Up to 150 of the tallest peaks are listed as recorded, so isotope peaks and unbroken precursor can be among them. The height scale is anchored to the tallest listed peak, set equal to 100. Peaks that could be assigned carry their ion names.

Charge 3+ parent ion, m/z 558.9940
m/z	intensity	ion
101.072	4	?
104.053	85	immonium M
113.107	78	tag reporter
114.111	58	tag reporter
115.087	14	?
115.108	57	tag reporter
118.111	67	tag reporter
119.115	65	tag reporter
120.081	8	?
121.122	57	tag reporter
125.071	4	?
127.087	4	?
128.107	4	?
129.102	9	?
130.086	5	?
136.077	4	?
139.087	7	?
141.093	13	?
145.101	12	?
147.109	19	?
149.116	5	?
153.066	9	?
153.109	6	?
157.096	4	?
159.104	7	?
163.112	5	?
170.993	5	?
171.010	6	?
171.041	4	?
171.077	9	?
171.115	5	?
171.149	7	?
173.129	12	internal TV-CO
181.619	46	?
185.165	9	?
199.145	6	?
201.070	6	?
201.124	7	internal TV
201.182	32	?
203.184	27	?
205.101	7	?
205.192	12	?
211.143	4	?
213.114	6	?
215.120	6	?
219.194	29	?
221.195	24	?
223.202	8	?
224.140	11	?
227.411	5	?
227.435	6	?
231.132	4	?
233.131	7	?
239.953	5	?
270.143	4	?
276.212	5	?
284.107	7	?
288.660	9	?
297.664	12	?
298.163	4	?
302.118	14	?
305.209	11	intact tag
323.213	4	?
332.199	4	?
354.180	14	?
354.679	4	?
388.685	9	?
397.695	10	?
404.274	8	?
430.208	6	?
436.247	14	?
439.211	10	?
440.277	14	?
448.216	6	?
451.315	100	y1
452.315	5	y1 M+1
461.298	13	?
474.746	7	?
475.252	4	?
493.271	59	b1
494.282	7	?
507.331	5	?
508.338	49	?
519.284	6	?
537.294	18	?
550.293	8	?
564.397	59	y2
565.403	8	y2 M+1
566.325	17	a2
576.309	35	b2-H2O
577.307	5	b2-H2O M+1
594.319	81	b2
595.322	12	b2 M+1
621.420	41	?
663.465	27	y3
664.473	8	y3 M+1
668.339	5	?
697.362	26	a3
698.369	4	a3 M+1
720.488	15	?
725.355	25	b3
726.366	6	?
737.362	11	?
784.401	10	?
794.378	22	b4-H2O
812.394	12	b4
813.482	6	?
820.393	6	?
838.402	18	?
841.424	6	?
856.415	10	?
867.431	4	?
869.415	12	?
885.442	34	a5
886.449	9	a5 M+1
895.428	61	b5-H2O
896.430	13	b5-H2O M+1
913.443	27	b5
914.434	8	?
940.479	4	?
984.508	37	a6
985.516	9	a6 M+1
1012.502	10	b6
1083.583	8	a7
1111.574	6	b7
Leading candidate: (itraq8)-M(cam)TMSTVVLK(itraq8) 0.65

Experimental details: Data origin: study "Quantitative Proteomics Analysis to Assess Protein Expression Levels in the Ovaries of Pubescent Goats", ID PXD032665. Organism: Capra hircus. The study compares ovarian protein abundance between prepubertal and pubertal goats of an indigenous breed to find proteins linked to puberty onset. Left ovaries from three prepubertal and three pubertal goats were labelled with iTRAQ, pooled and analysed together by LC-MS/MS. Recorded for this sample: strain: Anhui white goat; material: ovary; itraq mix: prepubertal and pubertal ovaries. The peptides come from proteins digested with trypsin. MS instrument: Q Exactive HF.